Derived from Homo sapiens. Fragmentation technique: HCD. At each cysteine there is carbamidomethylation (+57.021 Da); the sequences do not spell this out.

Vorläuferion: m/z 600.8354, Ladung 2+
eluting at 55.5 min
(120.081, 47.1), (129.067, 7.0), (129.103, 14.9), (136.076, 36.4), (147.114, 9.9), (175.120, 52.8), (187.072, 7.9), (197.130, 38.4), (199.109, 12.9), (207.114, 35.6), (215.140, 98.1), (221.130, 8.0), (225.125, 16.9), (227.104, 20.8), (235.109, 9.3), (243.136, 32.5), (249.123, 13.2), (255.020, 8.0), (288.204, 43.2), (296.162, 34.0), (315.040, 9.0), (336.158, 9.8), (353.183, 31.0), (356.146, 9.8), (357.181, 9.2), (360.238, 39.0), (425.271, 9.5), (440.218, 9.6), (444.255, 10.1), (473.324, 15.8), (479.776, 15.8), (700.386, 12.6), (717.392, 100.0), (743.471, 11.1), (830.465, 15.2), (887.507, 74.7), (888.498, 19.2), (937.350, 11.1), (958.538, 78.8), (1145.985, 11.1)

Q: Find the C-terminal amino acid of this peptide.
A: Arginine [R].

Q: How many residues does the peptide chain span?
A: The peptide has 11 residues.

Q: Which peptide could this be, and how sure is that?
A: ELAGLDEIGKR [99%]

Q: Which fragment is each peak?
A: 175.12 [y1], 360.24 [y3], 473.32 [y4], 717.39 [y6], 887.51 [y8], 444.26 [y8²⁺], 958.54 [y9], 479.78 [y9²⁺], 243.14 [b2], 225.13 [b2-H2O], 296.16 [b3-H2O], 353.18 [b4-H2O], 215.14 [a2], 129.07 [internal-AG], 357.18 [internal-AGLD]

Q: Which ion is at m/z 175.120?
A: It is y1 at m/z 175.120: the last residue (R), charge 1+.